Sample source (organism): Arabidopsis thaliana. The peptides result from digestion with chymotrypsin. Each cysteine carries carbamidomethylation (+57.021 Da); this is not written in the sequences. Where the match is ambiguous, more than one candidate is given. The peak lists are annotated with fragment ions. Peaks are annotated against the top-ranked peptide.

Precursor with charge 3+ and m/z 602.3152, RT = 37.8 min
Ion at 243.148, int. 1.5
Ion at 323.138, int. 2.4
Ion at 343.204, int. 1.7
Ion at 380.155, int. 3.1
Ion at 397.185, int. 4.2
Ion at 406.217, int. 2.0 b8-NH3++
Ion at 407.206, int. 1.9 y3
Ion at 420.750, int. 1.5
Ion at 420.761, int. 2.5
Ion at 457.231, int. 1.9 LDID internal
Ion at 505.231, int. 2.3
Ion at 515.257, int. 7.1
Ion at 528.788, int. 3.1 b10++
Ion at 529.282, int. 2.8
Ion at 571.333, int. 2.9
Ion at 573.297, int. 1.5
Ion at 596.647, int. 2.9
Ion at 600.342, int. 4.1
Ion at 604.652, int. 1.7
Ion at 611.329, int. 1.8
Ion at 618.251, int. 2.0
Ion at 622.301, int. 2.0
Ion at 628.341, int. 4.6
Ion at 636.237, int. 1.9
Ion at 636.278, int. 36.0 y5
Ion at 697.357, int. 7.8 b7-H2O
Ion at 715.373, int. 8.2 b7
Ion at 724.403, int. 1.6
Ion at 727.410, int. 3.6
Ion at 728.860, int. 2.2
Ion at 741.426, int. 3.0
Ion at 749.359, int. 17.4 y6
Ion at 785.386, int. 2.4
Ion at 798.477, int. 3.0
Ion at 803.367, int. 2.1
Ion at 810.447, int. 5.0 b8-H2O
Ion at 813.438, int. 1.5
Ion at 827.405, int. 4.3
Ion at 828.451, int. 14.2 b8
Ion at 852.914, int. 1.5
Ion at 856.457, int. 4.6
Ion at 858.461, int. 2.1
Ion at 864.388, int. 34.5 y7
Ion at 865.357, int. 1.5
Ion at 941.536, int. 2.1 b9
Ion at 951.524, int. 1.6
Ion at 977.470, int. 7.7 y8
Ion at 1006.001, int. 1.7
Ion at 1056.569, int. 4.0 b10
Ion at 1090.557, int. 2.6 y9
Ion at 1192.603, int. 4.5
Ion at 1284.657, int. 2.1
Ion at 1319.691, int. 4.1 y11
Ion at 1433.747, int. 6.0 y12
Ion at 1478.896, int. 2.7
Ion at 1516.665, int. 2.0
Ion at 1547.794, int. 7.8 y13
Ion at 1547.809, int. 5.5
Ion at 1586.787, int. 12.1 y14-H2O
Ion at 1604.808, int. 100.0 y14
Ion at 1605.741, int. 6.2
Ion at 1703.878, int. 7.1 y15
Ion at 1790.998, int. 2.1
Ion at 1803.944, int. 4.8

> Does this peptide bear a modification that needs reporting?
No, none to report.

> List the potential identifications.
* TVGNNKTLLDIDNTRM (99%)